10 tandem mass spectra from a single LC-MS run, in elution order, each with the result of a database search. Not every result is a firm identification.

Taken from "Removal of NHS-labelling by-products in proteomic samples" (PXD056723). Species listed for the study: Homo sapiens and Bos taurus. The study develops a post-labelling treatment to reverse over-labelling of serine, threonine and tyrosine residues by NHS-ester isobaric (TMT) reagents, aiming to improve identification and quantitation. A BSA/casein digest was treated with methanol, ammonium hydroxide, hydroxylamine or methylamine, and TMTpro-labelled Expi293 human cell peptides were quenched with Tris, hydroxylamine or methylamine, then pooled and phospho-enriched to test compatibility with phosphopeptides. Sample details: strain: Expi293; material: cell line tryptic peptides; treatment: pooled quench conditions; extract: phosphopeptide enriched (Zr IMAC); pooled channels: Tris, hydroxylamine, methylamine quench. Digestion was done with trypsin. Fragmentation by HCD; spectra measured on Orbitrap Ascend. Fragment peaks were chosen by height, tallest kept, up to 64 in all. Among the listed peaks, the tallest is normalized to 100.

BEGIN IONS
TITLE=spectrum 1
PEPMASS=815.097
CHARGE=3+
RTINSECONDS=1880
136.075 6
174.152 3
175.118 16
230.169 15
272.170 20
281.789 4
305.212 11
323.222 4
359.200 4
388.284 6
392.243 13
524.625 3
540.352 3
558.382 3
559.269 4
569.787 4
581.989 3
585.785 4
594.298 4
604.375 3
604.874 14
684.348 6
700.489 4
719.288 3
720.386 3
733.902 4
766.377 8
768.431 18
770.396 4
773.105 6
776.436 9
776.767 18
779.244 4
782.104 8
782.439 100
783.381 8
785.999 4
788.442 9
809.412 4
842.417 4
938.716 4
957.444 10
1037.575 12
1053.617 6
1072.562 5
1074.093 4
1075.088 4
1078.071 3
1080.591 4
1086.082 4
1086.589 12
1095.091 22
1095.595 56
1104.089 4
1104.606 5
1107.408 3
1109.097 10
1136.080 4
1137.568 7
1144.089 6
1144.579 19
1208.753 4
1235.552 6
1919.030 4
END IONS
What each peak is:
y_1	175.118
y_2	272.170
tag ion	305.212
y_3	359.200
b_1	392.243
b_5^2	540.352
b_6^2	604.874
p-98^3	782.439
p-17^3	809.412
b_15-98^2	1037.575
y_11-98	1137.568
b_6	1208.753
y_11	1235.552
Matches:
  [+304.2071]-SVGK[+304.2071]VEPSSQS[+79.9663]PGRSPR (toss-up)
  [+304.2071]-SVGK[+304.2071]VEPSSQSPGRS[+79.9663]PR (long shot)
  [+304.2071]-SVGK[+304.2071]VEPSS[+79.9663]QSPGRSPR (long shot)
  [+304.2071]-SVGK[+304.2071]VEPS[+79.9663]SQSPGRSPR (long shot)
Same sequence; the site is what is uncertain.

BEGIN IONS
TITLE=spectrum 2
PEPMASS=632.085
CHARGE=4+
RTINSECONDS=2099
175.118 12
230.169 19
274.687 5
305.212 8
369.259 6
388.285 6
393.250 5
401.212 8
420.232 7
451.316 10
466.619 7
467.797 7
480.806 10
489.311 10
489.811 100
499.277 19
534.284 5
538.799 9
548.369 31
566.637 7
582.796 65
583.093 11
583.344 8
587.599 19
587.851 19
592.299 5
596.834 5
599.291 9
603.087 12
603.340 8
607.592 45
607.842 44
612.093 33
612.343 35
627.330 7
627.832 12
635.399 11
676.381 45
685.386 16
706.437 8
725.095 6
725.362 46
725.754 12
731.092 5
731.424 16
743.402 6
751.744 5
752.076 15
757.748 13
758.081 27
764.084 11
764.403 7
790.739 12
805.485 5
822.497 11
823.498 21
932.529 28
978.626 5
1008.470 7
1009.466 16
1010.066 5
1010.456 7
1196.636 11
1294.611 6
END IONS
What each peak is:
y_2^2	274.687
tag ion	305.212
b_1^2	369.259
y_1	451.316
b_4-98^2	489.811
b_4^2	538.799
y_2	548.369
p-98^4	607.592
p-98^4+i	607.842
p-17^4	627.832
y_3	635.399
y_10-98^2	676.381
y_4	706.437
y_10^2	725.362
y_6	932.529
Matches:
  [+304.2071]-K[+304.2071]GTT[+79.9663]PPRS[+79.9663]PEASPK[+304.2071] (very likely)
  [+304.2071]-K[+304.2071]GT[+79.9663]TPPRS[+79.9663]PEASPK[+304.2071] (long shot)
Same sequence; the site is what is uncertain.
Modified residues: a TMTpro tag on the N-terminus, a TMTpro tag on K1, phosphorylation on T4, phosphorylation on S8 and a TMTpro tag on K14

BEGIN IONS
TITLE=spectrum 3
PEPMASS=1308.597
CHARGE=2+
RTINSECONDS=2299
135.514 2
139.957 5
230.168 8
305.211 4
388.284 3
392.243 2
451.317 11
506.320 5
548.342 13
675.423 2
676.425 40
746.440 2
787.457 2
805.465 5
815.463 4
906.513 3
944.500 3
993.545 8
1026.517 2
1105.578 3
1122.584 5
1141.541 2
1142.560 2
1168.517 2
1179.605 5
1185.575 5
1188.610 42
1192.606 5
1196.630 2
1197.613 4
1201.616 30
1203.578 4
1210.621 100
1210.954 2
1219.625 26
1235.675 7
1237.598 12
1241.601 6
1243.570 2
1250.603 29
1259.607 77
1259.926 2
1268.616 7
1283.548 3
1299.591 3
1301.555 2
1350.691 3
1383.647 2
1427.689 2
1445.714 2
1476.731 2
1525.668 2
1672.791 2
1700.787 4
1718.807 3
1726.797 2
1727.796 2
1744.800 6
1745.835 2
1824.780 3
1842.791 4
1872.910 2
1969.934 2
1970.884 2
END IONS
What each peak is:
tag ion	305.211
b_1	392.243
y_1	451.317
b_2	548.342
y_3	676.425
b_4	746.440
y_4-18	787.457
y_4	805.465
b_5-98	815.463
y_5	906.513
b_6-98	944.500
y_6	993.545
y_7	1122.584
b_8-98	1168.517
y_8	1235.675
p-98^2	1259.607
b_9-98	1283.548
p-18^2	1299.591
y_9	1350.691
y_11-98	1476.731
b_11-98	1525.668
b_14-98	1842.791
y_15-98	1970.884
Matches:
  [+304.2071]-SRPTS[+79.9663]EGS[+79.9663]DIESTEPQK[+304.2071] (near certain)
Modified residues: a TMTpro tag on the N-terminus, phosphorylation on S5, phosphorylation on S8 and a TMTpro tag on K17

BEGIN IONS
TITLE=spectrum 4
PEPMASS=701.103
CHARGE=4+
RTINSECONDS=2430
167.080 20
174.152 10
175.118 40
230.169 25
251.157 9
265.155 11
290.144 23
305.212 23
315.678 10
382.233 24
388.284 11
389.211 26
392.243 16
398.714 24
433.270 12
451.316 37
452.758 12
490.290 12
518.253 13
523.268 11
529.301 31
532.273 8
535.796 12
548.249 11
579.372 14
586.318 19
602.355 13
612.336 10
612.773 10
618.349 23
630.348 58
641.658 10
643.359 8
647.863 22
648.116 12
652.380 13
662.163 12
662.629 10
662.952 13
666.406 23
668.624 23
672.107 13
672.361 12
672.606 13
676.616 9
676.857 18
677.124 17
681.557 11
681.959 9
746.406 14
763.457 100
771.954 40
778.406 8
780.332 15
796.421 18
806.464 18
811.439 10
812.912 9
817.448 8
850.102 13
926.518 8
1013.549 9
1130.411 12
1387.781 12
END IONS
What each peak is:
b_2^2	265.155
tag ion	305.212
b_3^2	315.678
y_4^2	382.233
b_1	392.243
b_5-98^2	398.714
y_1	451.316
b_2	529.301
y_2	579.372
a_3	602.355
b_3-18	612.336
b_3	630.348
y_3	666.406
y_4	763.457
y_8^2	771.954
b_5-98	796.421
y_9-98^2	806.464
y_5	926.518
y_6	1013.549
Matches:
  [+304.2071]-SHTPS[+79.9663]PTS[+79.9663]PK[+304.2071]SYPSQK[+304.2071] (near certain)
Modified residues: a TMTpro tag on the N-terminus, phosphorylation on S5, phosphorylation on S8, a TMTpro tag on K10 and a TMTpro tag on K16

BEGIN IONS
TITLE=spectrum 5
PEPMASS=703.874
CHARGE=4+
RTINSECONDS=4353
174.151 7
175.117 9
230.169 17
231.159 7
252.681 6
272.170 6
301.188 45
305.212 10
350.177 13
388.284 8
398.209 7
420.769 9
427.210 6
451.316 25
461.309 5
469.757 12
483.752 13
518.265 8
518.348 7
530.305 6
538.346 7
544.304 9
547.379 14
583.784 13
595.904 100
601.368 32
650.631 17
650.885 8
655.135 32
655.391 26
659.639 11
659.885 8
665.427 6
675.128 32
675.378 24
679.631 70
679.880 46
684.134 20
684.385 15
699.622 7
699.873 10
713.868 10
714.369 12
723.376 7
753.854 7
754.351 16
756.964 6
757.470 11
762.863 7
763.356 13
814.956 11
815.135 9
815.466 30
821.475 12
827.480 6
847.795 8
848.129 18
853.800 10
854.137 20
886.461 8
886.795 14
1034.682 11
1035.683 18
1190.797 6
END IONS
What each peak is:
b_1^2	231.159
b_3-98^2	301.188
tag ion	305.212
b_3^2	350.177
b_5^2	427.210
y_1	451.316
b_1	461.309
b_6^2	483.752
b_7-98^2	518.265
y_4^2	547.379
b_8-98^2	583.784
y_5^2	595.904
b_3-98	601.368
p-17^4	699.622
p-17^4+i	699.873
b_12-98^2	762.863
y_5	1190.797
Matches:
  [+304.2071]-RAS[+79.9663]PGLS[+79.9663]MPSSSPPIK[+304.2071]K[+304.2071] (very likely)
  [+304.2071]-RAS[+79.9663]PGLSMPSSS[+79.9663]PPIK[+304.2071]K[+304.2071] (long shot)
Same sequence; the site is what is uncertain.
Modified residues: a TMTpro tag on the N-terminus, phosphorylation on S3, phosphorylation on S7, a TMTpro tag on K16 and a TMTpro tag on K17

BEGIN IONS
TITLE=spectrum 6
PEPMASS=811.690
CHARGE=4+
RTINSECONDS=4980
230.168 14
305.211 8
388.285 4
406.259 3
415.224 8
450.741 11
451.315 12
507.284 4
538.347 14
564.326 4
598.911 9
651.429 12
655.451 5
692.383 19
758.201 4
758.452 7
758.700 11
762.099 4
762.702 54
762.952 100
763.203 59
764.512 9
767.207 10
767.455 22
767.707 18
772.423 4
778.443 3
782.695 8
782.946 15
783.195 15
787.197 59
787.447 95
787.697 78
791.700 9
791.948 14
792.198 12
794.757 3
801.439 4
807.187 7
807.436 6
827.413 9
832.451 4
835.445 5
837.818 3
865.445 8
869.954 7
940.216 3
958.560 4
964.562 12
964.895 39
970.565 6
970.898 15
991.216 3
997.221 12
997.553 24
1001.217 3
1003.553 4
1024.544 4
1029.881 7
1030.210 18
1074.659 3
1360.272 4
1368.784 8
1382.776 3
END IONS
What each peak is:
tag ion	305.211
b_1	406.259
b_5^2	415.224
b_6^2	450.741
y_1	451.315
b_7^2	507.284
y_2	538.347
b_3	564.326
y_5^2	598.911
y_3	651.429
y_6^2	655.451
b_4	692.383
y_4	764.512
b_12^2	772.423
p-98^4	787.197
p-98^4+i	787.447
p-98^4+2i	787.697
p-18^4	807.187
p-17^4	807.436
b_17^3	827.413
b_14-98^2	835.445
Matches:
  [+304.2071]-TSAQHALTSVSRGS[+79.9663]S[+79.9663]LK[+304.2071]ILSK[+304.2071] (likely)
  [+304.2071]-TSAQHALTSVS[+79.9663]RGSS[+79.9663]LK[+304.2071]ILSK[+304.2071] (long shot)
  [+304.2071]-TSAQHALTS[+79.9663]VSRGSS[+79.9663]LK[+304.2071]ILSK[+304.2071] (long shot)
Same sequence; the site is what is uncertain.

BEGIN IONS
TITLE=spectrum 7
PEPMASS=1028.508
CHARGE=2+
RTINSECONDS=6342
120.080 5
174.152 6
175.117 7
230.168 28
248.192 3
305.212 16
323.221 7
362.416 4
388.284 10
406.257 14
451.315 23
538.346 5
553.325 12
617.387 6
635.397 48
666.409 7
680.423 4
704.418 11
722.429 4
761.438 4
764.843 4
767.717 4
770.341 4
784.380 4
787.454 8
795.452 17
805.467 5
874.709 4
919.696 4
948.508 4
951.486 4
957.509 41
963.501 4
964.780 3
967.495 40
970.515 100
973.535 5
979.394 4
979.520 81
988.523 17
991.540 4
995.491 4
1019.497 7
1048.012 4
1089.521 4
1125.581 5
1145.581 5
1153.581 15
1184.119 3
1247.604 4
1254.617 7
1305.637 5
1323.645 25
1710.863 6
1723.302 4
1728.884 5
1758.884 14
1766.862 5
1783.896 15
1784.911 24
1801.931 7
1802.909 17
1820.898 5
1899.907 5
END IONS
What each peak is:
imm(F)	120.080
tag ion	305.212
b_1	406.257
y_1	451.315
y_2	538.346
b_2	553.325
y_3-18	617.387
y_3	635.397
b_3	666.409
y_4-98	704.418
y_4-18	784.380
b_4	795.452
y_5-98	805.467
b_6	967.495
p-98^2	979.520
y_6-98	991.540
p-18^2	1019.497
y_6	1089.521
a_7	1125.581
b_7	1153.581
b_8	1254.617
b_9-98	1323.645
Matches:
  [+304.2071]-TFLEGDWTS[+79.9663]PSK[+304.2071] (near certain)
Modified residues: a TMTpro tag on the N-terminus, phosphorylation on S9 and a TMTpro tag on K12

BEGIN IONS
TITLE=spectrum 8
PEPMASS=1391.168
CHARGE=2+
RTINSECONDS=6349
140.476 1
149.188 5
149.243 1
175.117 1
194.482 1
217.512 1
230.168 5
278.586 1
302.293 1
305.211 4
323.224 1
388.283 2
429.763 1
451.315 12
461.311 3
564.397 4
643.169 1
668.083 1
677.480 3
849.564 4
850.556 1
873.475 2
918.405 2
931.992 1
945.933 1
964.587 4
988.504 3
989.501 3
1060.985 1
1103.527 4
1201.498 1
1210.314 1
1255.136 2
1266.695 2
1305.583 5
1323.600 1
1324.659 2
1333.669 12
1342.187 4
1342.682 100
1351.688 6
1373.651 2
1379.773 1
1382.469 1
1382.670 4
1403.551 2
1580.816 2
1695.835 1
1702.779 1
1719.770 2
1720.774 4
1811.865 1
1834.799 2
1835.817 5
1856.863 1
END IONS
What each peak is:
tag ion	305.211
y_1	451.315
b_1	461.311
y_2	564.397
y_3	677.480
y_5	849.564
b_6-98	873.475
y_6	964.587
b_7-98	988.504
b_7-98+i	989.501
b_8-98	1103.527
b_8	1201.498
b_10-98	1305.583
p-98^2	1342.187
b_10	1403.551
y_11	1580.816
b_13-98	1719.770
b_14-98	1834.799
b_14-98+i	1835.817
Matches:
  [+304.2071]-RGTGQS[+79.9663]DDSDIWDDTALIK[+304.2071] (likely)
  [+304.2071]-RGT[+79.9663]GQSDDSDIWDDTALIK[+304.2071] (long shot)
Same sequence; the site is what is uncertain.

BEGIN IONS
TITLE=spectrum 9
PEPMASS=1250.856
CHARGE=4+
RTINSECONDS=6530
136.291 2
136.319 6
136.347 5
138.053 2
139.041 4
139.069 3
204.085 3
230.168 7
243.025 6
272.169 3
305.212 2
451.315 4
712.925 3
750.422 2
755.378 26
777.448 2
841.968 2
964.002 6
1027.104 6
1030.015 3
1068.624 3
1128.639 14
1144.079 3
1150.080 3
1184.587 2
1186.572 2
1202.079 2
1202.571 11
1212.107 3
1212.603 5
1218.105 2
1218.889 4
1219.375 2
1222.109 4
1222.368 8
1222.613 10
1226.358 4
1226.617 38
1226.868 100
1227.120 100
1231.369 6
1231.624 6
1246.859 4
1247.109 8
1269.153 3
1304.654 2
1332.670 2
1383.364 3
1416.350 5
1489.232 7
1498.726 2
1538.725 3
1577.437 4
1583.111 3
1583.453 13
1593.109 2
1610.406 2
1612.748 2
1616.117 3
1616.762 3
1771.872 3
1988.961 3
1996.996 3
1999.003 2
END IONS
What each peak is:
y_2	272.169
tag ion	305.212
b_8^2	712.925
b_5	750.422
y_7	755.378
b_9^2	777.448
b_10^2	841.968
b_12^2	964.002
y_18^2	1030.015
y_21^2	1212.107
y_21^2+i	1212.603
p-98^4	1226.358
Matches:
  [+304.2071]-TGSSLLK[+304.2071]EEEEDGQEGS[+79.9663]IHNLPLVTSQRPFYDGPMPTPR (toss-up)
  [+304.2071]-TGSSLLK[+304.2071]EEEEDGQEGSIHNLPLVTSQRPFY[+79.9663]DGPMPTPR (long shot)
Same sequence; the site is what is uncertain.

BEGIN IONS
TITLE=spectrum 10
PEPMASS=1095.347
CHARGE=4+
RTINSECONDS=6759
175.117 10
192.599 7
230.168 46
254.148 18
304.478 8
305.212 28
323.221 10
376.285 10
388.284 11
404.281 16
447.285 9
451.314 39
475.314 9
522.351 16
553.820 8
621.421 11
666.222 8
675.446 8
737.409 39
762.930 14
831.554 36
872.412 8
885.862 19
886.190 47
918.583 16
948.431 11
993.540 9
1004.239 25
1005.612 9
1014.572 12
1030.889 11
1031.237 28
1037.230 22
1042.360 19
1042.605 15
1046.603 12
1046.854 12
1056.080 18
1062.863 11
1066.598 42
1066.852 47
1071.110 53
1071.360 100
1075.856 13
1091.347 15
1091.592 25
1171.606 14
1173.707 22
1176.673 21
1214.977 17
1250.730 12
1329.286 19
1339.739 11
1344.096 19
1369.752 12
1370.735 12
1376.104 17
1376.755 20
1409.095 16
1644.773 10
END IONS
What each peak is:
tag ion	305.212
a_1	376.285
b_1	404.281
y_1	451.314
b_2	475.314
y_2	522.351
y_3	621.421
b_4	737.409
y_5	831.554
y_6	918.583
y_7	1005.612
y_9	1173.707
y_20-18^2	1370.735
Matches:
  [+304.2071]-VAFDPEQK[+304.2071]PLHGVLK[+304.2071]T[+79.9663]PTSS[+79.9663]PASSPLVAK[+304.2071] (long shot)
  [+304.2071]-VAFDPEQK[+304.2071]PLHGVLK[+304.2071]TPTS[+79.9663]S[+79.9663]PASSPLVAK[+304.2071] (long shot)
  [+304.2071]-VAFDPEQK[+304.2071]PLHGVLK[+304.2071]TPT[+79.9663]SS[+79.9663]PASSPLVAK[+304.2071] (long shot)
  [+304.2071]-VAFDPEQK[+304.2071]PLHGVLK[+304.2071]T[+79.9663]PTS[+79.9663]SPASSPLVAK[+304.2071] (long shot)
Same sequence; the site is what is uncertain.